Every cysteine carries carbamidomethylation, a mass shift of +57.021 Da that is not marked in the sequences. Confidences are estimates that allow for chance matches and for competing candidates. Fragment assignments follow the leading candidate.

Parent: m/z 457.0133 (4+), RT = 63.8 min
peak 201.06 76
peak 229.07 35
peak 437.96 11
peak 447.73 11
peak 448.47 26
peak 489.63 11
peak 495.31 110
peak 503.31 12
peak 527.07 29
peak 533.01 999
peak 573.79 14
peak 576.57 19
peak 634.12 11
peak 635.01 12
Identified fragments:
- 201.06: a2
- 229.07: b2
- 495.31: y12³⁺
- 533.01: y13³⁺
Top hit: DIINHLNYK[+8.0142]QPQVVK[+8.0142]
Certainty: 60%
Neutral mass: 1824.024 Da

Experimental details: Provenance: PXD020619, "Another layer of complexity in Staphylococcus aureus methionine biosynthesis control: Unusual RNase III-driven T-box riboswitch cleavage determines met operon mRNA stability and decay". The biological source of the sample is Staphylococcus aureus subsp. aureus str. Newman. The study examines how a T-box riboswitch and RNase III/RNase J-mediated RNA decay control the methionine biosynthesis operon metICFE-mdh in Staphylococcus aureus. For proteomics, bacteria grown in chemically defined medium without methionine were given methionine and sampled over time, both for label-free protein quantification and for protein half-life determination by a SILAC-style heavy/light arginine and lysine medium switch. The digestion used trypsin. Fragmentation type: CID. Expect fragment mass errors of up to 0.5 m/z.